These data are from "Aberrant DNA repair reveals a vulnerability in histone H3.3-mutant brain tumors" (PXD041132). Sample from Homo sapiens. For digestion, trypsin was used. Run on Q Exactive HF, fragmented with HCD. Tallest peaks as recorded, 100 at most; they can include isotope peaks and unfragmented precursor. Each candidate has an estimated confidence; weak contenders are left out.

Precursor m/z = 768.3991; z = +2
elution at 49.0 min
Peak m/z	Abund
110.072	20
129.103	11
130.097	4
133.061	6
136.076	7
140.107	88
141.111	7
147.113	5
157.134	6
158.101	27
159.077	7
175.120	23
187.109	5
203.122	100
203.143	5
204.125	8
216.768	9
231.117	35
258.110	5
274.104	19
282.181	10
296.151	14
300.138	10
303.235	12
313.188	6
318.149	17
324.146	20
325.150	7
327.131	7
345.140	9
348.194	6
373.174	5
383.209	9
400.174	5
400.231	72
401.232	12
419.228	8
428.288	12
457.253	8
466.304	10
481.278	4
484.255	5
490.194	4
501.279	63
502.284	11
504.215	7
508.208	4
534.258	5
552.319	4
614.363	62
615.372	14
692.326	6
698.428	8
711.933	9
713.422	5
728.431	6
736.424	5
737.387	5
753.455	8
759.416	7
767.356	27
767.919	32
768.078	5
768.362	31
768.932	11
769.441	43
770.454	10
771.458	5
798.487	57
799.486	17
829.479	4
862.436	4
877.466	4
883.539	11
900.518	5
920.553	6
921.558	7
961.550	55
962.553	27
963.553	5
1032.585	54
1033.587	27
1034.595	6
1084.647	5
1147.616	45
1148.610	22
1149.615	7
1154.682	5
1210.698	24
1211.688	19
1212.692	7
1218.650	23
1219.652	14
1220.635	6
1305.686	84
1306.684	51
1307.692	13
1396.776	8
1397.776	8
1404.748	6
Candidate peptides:
  MVSADAYK(prop)ITPGAR	good
PTMs: propionylation on K8
Molecular formula: C67H110N18O21S
Error: +1.5 ppm
Share of listed intensity explained: 61%
Bonds covered: 11 of 13
Source protein: 2',3'-cyclic-nucleotide 3'-phosphodiesterase (CNP, P09543)
Position in protein: 80-93
Organism: Homo sapiens
Residues the ladder does not order: P11-A13
Assignments: [(203.122, "a(2)"), (1305.686, "y(12)"), (400.231, "y(4)"), (501.279, "y(5)"), (614.363, "y(6)"), (798.487, "y(7)"), (961.550, "y(8)"), (1032.585, "y(9)"), (1306.684, "y(12) iso1"), (1147.616, "y(10)"), (231.117, "b(2)"), (962.553, "y(8) iso1"), (1033.587, "y(9) iso1"), (1218.650, "y(11)"), (175.120, "y(1)"), (1148.610, "y(10) iso1"), (274.104, "int. SAD"), (799.486, "y(7) iso1"), (318.149, "b(3)"), (1219.652, "y(11) iso1"), (615.372, "y(6) iso1"), (1307.692, "y(12) iso2"), (401.232, "y(4) iso1"), (502.284, "y(5) iso1"), (300.138, "b(3)-H2O"), (345.140, "int. SADA"), (383.209, "y(4)-NH3"), (419.228, "int. AYK(prop)"), (204.125, "a(2) iso1"), (504.215, "b(5)"), (136.076, "imm. Y"), (159.077, "int. SA"), (1149.615, "y(10) iso2"), (348.194, "int. YK(prop)"), (1404.748, "y(13)"), (1034.595, "y(9) iso2"), (187.109, "int. VS"), (373.174, "int. VSAD"), (963.553, "y(8) iso2"), (484.255, "y(5)-NH3"), (534.258, "int. DAYK(prop)"), (258.110, "int. ADA"), (481.278, "y(8) 2+")]